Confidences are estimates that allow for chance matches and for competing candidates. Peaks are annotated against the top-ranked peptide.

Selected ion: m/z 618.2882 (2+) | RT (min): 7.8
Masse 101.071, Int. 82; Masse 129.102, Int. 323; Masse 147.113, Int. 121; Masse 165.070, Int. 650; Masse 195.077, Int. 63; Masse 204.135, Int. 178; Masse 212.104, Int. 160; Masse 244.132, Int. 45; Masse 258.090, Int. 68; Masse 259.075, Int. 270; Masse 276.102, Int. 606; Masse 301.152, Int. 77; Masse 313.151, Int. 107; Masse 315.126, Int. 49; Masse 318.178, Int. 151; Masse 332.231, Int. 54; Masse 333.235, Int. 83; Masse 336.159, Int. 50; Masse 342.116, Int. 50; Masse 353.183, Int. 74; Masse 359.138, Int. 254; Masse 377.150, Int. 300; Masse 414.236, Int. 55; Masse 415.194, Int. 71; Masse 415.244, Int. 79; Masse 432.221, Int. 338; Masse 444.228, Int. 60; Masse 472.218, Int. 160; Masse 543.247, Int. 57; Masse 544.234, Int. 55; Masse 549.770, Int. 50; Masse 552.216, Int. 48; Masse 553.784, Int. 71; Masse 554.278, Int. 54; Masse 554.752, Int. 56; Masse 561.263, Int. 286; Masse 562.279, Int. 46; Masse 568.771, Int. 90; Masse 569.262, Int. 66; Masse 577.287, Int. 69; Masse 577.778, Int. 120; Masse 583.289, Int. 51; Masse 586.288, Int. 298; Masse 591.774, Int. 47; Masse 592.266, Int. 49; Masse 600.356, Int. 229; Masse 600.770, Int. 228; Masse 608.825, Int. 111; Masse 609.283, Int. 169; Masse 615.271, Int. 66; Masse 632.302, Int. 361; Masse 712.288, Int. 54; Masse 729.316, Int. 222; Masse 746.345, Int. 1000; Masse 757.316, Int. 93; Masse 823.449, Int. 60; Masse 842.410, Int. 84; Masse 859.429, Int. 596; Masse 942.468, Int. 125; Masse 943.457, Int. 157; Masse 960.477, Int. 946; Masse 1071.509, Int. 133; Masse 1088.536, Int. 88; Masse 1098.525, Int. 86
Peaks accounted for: y1 (147.113); y2 (204.135); y3 (318.178); y4 (432.221); y5 (561.263); y6 (632.302); y7 (746.345); y8 (859.429); y9 (960.477); y10 (1088.536); b2 (276.102); b3 (377.150); y1-18 (129.102); y3-17 (301.152); y4-17 (415.194); y5-17 (544.234); y6-17 (615.271); y7-17 (729.316); y8-17 (842.410); y9-18 (942.468); y9-17 (943.457); y10-17 (1071.509); b2-64 (212.104); b2-18 (258.090); b2-17 (259.075); b3-64 (313.151); b3-18 (359.138); b4-18 (472.218); precursor-64^2 (586.288); precursor-18^2 (609.283); imm(Q) (101.071)
ID: M[+15.9949]QTINAENNGK, probability 0.99
Monoisotopic mass: 1234.5612 Da | Precursor mass error: +0.5 ppm | Bonds covered: 10 of 10 | Source protein: Phosphoribosylformylglycinamidine synthase subunit PurL (purL, Q6M0T9) | Location: 1-11 | Protein's organism: Methanococcus maripaludis | Neutral mass: 1234.562 Da | Order taken from the database: none

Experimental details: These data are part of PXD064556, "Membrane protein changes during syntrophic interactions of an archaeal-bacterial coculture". The study's record names Nitratidesulfovibrio vulgaris str. Hildenborough and Methanococcus maripaludis S2. Sample conditions: treatment: monoculture; material: whole cells; medium: CCMA medium, anaerobic, 37 °C; time: stationary phase. Digested with trypsin. Tandem mass spectra were obtained on Orbitrap Exploris 480 by means of HCD fragmentation.